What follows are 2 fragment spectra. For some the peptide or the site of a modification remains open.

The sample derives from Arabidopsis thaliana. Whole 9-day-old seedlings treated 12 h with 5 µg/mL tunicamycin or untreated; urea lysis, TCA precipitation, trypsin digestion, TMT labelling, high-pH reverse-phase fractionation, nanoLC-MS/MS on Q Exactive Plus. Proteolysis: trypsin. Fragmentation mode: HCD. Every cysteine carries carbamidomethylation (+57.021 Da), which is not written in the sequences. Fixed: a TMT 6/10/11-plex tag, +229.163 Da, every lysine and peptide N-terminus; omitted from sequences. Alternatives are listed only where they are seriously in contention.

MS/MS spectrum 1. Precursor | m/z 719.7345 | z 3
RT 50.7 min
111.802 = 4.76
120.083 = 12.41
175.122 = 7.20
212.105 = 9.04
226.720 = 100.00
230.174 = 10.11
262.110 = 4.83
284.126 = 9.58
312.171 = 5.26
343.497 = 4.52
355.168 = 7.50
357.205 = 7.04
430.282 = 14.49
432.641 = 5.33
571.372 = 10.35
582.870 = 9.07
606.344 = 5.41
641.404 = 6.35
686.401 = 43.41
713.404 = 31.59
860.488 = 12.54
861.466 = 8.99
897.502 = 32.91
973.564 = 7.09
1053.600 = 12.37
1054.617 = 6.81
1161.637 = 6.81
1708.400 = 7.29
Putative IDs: {"LLDDPNVGMLFPADAIAR": "50%", "LLDDPNVGMIFPADAIAR": "50%"}
I/L variants: identical fragment masses.
Fragment ions under the best match: 120.083 immonium F, 175.122 y1, 212.105 int(PN), 230.174 tag ion, 284.126 int(PAD), 355.168 int(PADA), 357.205 y7^2, 430.282 y4, 571.372 b3, 686.401 b4, 713.404 y7, 860.488 y8, 897.502 b6, 973.564 y9, 1053.600 b8, 1054.617 b8 isotope, 1161.637 y11

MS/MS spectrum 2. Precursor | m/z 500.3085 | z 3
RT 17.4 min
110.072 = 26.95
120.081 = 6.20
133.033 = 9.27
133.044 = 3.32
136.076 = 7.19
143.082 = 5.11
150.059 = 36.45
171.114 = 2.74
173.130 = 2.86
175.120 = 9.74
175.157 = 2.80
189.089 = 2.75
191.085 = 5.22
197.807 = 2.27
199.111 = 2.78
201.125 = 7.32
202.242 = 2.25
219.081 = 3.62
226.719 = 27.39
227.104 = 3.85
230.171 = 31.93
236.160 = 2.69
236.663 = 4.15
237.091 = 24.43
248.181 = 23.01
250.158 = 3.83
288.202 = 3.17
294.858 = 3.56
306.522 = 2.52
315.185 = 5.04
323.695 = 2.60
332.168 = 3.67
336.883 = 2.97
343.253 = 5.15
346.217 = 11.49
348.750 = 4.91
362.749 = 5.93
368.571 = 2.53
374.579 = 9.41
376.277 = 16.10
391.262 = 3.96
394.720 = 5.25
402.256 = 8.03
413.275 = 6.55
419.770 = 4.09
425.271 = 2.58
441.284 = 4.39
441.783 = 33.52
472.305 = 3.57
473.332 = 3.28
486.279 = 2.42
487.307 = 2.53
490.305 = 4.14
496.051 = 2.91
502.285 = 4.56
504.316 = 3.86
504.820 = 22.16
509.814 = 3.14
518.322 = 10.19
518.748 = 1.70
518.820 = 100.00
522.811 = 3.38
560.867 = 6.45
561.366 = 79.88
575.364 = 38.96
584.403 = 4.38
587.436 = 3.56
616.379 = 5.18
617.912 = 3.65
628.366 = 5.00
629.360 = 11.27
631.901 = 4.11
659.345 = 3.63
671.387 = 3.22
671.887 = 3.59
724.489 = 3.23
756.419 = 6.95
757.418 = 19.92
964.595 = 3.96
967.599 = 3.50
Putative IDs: {"KHTGPGILSM": "80%", "KHTGPGLLSM": "15%"}
I/L variants: identical fragment masses.
Fragment ions under the best match: 110.072 immonium H, 150.059 y1, 171.114 int(GI), 173.130 int(LS-CO), 201.125 int(LS), 219.081 y2-H2O, 230.171 tag ion, 237.091 y2, 332.168 y3-H2O, 362.749 b2^2, 413.275 b3^2, 441.783 b4^2, 490.305 b5^2, 509.814 b6-H2O^2, 518.820 b6^2, 575.364 b7^2, 587.436 b1, 631.901 b8^2, 724.489 b2